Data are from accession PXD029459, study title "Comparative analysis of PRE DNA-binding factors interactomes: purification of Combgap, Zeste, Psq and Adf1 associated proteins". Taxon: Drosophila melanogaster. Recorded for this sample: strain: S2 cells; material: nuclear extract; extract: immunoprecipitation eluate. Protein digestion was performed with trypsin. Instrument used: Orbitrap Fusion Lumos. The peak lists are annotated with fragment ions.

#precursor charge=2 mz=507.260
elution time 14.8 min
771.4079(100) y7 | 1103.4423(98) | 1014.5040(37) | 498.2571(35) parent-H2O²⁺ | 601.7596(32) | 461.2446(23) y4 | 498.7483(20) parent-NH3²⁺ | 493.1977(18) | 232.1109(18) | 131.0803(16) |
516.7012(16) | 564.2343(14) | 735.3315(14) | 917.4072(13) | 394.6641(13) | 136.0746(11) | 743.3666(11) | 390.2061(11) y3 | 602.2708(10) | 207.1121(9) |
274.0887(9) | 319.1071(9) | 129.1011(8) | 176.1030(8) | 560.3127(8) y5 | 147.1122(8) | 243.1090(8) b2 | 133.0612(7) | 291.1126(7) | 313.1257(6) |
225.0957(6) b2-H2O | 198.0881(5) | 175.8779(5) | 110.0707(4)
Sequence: QNPNVASQR
Chance of being right: 95%
Next best: none
Modified residues: none
Formula: C40H68N16O15
Cleavages seen: 4 of 8
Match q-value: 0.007
Observed mass: 1012.505 Da
Order taken from the database: Q1-N2, P3-N4, S7-R9